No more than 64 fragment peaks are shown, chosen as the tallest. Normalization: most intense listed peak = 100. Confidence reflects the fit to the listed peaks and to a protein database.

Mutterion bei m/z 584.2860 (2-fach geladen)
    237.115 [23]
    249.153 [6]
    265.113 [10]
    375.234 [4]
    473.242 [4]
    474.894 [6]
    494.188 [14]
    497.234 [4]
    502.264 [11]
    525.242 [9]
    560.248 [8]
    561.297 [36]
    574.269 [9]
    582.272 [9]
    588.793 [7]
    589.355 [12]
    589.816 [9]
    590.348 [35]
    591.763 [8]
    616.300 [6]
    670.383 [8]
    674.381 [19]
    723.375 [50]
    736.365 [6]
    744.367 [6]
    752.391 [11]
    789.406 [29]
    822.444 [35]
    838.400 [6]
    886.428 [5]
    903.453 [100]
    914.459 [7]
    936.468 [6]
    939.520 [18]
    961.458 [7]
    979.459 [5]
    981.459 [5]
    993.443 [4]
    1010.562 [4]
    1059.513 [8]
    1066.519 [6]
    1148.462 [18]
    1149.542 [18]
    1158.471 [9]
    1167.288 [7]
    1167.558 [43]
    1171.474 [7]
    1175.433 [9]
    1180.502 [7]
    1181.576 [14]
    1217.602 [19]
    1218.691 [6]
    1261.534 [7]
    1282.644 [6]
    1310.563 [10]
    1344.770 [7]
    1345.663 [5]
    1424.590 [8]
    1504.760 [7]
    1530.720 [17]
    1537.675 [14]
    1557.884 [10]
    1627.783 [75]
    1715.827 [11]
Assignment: TYNDIDAVTR
Confidence in the match: confident, 99%
Close rivals: none in contention
Molecular formula: C49H78N14O19 | Calculated mass: 1166.5568 Da | Precursor error: +0.6 ppm | Bonds covered: 7 of 9 | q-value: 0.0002 | Stretches of unproven order: D6-A7, V8-T9
Ion assignments:
    237.115 [23] unassigned
    249.153 [6] unassigned
    265.113 [10] unassigned
    375.234 [4] y3
    473.242 [4] unassigned
    474.894 [6] unassigned
    494.188 [14] b4
    497.234 [4] unassigned
    502.264 [11] unassigned
    525.242 [9] y9-NH3++
    560.248 [8] unassigned
    561.297 [36] y5
    574.269 [9] unassigned
    582.272 [9] unassigned
    588.793 [7] unassigned
    589.355 [12] unassigned
    589.816 [9] unassigned
    590.348 [35] unassigned
    591.763 [8] unassigned
    616.300 [6] unassigned
    670.383 [8] unassigned
    674.381 [19] y6
    723.375 [50] unassigned
    736.365 [6] unassigned
    744.367 [6] unassigned
    752.391 [11] unassigned
    789.406 [29] y7
    822.444 [35] unassigned
    838.400 [6] unassigned
    886.428 [5] y8-NH3
    903.453 [100] y8
    914.459 [7] unassigned
    936.468 [6] unassigned
    939.520 [18] unassigned
    961.458 [7] unassigned
    979.459 [5] unassigned
    981.459 [5] unassigned
    993.443 [4] b9
    1010.562 [4] unassigned
    1059.513 [8] unassigned
    1066.519 [6] y9
    1148.462 [18] unassigned
    1149.542 [18] unassigned
    1158.471 [9] unassigned
    1167.288 [7] unassigned
    1167.558 [43] prec
    1171.474 [7] unassigned
    1175.433 [9] unassigned
    1180.502 [7] unassigned
    1181.576 [14] unassigned
    1217.602 [19] unassigned
    1218.691 [6] unassigned
    1261.534 [7] unassigned
    1282.644 [6] unassigned
    1310.563 [10] unassigned
    1344.770 [7] unassigned
    1345.663 [5] unassigned
    1424.590 [8] unassigned
    1504.760 [7] unassigned
    1530.720 [17] unassigned
    1537.675 [14] unassigned
    1557.884 [10] unassigned
    1627.783 [75] unassigned
    1715.827 [11] unassigned

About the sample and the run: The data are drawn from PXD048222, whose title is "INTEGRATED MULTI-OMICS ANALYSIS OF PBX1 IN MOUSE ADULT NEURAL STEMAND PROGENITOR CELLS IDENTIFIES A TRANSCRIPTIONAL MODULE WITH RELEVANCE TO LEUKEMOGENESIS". The specimen is from Mus musculus. Cleaved with trypsin. The measurements were made on timsTOF Pro 2. Fragments with a clear isotope pattern were recalculated as singly charged ions.